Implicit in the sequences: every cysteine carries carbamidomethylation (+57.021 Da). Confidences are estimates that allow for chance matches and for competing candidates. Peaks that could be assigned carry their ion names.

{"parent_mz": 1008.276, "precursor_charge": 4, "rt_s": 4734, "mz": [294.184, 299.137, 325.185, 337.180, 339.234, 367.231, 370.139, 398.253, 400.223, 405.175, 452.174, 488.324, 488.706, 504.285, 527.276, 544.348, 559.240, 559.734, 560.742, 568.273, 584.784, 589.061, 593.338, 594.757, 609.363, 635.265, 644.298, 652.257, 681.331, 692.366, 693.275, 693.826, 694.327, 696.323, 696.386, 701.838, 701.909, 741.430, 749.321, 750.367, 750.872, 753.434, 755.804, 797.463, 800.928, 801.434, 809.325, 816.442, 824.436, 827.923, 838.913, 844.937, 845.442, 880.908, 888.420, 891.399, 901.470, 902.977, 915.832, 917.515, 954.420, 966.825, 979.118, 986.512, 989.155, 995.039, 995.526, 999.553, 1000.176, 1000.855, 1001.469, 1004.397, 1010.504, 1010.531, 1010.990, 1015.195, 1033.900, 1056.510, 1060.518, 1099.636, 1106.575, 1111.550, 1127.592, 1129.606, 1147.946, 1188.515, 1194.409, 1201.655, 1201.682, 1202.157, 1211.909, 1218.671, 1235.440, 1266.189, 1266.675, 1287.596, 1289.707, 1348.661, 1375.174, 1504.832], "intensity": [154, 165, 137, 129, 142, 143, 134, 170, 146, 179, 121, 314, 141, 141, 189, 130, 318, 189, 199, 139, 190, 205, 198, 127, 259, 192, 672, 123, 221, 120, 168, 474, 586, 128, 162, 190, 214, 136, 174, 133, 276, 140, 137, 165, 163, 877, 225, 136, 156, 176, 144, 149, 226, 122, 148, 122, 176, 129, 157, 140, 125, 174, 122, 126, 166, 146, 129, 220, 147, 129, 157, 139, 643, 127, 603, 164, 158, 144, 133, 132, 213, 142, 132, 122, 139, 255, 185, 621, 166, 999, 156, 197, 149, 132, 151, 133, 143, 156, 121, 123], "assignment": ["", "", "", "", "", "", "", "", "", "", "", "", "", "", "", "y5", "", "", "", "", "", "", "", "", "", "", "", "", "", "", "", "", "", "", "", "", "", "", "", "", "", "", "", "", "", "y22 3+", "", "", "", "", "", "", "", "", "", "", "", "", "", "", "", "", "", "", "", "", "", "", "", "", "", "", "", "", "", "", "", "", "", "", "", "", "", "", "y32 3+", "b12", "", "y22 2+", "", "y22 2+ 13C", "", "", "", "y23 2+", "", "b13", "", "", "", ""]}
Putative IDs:
1) AFGPSETNESPAVVLEPPVVSMEVSEPHILETLKPATK (prob. 0.60)
2) another sequence or form (prob. 0.40)
Neutral mass: 4029.075 Da

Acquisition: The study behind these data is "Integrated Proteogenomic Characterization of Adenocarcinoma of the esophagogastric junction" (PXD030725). Organism(s): Homo sapiens. Proteomic and phosphoproteomic profiling of esophagogastric junction adenocarcinoma tumors and paired normal adjacent tissues from patients. The design supports tumor versus normal adjacent tissue comparisons and comparison of proteomic subtypes among tumors. Sample conditions: material: esophagogastric junction tissue. Proteolytic enzyme: trypsin. Instrument: autoflex.